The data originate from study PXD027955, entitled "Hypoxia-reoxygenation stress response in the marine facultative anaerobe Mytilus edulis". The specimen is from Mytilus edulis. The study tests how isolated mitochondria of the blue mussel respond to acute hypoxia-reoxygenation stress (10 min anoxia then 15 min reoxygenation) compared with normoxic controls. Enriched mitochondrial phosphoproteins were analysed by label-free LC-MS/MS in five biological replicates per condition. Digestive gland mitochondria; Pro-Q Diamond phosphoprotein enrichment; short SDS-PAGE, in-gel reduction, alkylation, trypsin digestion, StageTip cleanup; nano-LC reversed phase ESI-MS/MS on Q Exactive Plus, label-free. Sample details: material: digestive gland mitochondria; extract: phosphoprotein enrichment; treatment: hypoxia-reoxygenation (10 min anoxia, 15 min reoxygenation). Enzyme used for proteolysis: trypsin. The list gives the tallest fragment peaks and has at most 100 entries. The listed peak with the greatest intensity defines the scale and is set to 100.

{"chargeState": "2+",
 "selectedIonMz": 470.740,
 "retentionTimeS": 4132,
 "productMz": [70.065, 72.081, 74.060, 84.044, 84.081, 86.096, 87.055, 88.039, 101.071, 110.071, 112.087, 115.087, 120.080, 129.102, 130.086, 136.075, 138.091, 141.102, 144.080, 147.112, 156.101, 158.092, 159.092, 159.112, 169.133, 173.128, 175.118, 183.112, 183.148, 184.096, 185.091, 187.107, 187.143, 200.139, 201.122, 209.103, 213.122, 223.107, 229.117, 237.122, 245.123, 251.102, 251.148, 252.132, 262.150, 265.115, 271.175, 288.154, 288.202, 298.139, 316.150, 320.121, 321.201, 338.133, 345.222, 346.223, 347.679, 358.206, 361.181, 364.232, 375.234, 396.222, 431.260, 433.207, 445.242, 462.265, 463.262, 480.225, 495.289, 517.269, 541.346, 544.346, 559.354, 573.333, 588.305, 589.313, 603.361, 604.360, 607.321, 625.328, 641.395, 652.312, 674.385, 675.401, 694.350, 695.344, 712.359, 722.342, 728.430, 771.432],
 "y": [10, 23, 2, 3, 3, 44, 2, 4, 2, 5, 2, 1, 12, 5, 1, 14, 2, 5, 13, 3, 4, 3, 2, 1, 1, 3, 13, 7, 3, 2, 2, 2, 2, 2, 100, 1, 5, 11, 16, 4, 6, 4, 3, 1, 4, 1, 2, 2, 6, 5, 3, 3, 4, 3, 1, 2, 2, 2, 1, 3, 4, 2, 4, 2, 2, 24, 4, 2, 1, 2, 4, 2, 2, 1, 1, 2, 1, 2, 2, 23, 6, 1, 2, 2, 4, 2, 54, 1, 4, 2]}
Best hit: DLSYSLSR
Conf.: 0.99
Intensity explained: 63%
Cleavages seen: 6 of 7
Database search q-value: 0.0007
Order not fixed by the main ion series: D1-L2
Labelled peaks: 86.096 (L/I immonium) | 88.039 (a1) | 112.087 (R-NH3 immonium) | 136.075 (Y immonium) | 158.092 (y1-NH3) | 175.118 (y1) | 201.122 (a2) | 223.107 (internal SY-CO) | 229.117 (b2) | 245.123 (y2-NH3) | 251.102 (internal SY) | 262.150 (y2) | 288.154 (a3) | 298.139 (b3-H2O) | 316.150 (b3) | 320.121 (internal SYS-H2O) | 338.133 (internal SYS) | 347.679 (y6-H2O++) | 358.206 (y3-NH3) | 375.234 (y3) | 445.242 (y4-NH3) | 462.265 (y4) | 607.321 (y5-H2O) | 625.328 (y5) | 694.350 (y6-H2O) | 712.359 (y6)